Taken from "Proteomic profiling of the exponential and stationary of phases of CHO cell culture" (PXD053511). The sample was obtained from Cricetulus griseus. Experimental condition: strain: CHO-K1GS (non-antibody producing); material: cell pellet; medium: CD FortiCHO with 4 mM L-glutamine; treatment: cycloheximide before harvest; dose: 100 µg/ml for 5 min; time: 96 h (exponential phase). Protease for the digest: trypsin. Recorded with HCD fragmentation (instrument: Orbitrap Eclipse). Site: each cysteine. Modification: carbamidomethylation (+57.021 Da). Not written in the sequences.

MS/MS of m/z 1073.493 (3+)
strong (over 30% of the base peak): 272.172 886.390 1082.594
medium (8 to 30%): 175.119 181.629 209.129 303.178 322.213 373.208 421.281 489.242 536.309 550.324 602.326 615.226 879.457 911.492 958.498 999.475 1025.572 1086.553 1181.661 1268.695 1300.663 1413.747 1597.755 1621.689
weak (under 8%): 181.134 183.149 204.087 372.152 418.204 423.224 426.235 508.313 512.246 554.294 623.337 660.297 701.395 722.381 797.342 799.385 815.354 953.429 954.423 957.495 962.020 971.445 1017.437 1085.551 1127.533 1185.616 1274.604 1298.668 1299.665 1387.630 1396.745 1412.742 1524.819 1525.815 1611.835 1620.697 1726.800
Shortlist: {"QENQESVGVSGLEQLGCEFQLPEGSEDPR": 0.90}
Mods: only the fixed ones; Formula: C133H208N38O53S; Intensity explained: 37%; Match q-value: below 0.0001
What each peak is: 175.119 = y1, 272.172 = y2, 372.152 = b3, 615.226 = int. PEGSED, 660.297 = y6, 797.342 = b7-H2O, 815.354 = b7, 886.390 = y8, 953.429 = b9-H2O, 954.423 = b9-NH3, 971.445 = b9, 999.475 = y9, 1127.533 = y10, 1274.604 = y11, 1620.697 = y14, 1621.689 = y14 M+1